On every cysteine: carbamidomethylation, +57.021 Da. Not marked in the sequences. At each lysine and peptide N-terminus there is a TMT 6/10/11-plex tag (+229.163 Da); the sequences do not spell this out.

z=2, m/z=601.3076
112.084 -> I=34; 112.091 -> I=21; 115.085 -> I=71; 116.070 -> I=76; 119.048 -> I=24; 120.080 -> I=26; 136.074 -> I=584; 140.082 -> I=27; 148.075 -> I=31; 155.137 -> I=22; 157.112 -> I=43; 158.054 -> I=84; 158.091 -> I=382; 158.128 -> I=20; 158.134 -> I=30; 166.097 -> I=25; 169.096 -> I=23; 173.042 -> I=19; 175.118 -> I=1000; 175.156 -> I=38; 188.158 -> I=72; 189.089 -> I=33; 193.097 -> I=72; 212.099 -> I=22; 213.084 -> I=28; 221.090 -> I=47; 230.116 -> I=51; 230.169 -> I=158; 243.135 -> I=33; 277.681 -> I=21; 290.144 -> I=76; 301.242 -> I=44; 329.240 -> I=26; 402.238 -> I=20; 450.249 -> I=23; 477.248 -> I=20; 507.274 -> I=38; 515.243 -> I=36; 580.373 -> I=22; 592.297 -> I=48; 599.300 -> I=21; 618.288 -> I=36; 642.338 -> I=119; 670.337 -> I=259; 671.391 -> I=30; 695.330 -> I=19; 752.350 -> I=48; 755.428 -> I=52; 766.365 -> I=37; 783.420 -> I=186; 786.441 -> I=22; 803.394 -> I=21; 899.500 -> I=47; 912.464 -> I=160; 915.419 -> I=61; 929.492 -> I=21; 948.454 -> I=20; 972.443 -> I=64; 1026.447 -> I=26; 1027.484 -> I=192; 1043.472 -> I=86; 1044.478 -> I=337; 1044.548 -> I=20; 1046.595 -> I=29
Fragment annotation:
  175.12 y1 +R
  290.14 y2 +D
  695.33 y5 +YLE
  752.35 y6 +G
  915.42 y7 +Y
  450.25 b2 +GY
  507.27 b3 +G
  670.34 b4 +Y
  783.42 b5 +L
  912.46 b6 +E
  1027.48 b7 +D
  158.09 y1-NH3
  515.24 y4-NH3
  642.34 a4
  755.43 a5
  592.30 precursor-H2O^2
  193.10 YG-CO internal
  221.09 YG internal
  243.14 LE internal
  136.07 imm Y
  230.17 tag ion
Sequences that fit:
  GYGYLEDR (0.99)
Mods: only the fixed ones
Chemical formula: C51[13C]4H81N12[15N]O17
Precursor error: +2.4 ppm
Bonds covered: 7 of 7
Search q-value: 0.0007
Protein: Glutamine synthetase (HaLaN_25395, A0A699ZW26)
Location: 346-353

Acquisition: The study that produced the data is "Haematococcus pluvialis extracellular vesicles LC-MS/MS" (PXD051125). The protease used was trypsin.